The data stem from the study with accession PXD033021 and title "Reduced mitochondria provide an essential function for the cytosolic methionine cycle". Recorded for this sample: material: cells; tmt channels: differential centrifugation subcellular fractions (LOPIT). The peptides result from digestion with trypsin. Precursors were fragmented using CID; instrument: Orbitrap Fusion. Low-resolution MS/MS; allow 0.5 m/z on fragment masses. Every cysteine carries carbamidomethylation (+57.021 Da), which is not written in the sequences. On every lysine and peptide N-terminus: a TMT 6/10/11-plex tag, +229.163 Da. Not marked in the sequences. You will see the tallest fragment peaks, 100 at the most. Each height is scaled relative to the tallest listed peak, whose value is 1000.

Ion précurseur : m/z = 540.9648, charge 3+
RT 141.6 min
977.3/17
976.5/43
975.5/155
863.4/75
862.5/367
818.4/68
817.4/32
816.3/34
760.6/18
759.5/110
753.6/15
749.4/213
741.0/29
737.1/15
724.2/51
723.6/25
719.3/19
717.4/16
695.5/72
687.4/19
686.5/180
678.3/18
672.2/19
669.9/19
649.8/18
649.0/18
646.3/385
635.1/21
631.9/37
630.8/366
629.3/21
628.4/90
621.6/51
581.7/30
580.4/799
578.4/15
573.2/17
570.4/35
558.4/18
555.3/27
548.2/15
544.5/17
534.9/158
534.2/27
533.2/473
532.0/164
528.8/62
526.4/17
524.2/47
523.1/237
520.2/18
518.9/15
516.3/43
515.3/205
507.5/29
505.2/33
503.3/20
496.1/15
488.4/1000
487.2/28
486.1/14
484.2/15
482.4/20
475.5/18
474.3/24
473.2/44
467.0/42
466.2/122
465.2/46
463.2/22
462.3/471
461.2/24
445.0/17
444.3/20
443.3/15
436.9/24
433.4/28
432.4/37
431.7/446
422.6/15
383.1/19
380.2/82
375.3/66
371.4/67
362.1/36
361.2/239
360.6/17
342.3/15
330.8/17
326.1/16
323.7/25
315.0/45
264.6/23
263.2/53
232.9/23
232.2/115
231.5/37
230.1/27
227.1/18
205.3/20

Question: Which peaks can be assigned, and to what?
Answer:
y2 +GR: 232.2
y3 +E: 361.2
y4 +T: 462.3
y5 +A: 533.2
y6 +I: 646.3
y6^2: 323.7
y7 +L: 759.5
y7^2: 380.2
y8^2 +I: 436.9
b5: 749.4
b6 +I: 862.5
b6^2: 431.7
b7 +L: 975.5
b7^2: 488.4
b9^2 +IA: 580.4
b10^2 +T: 630.8
b11^2 +E: 695.5
y5-H2O: 515.3
y6-H2O: 628.4
b11-H2O^2: 686.5
p-H2O^3: 534.9
y3 iso1: 362.1
y4 iso1: 463.2
y5 iso1: 534.2
y6-H2O iso1: 629.3
y7 iso1: 760.6
b6 iso1: 863.4
b7 iso1: 976.5

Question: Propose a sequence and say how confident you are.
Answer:
1. DFADAILIATEGR | 0.99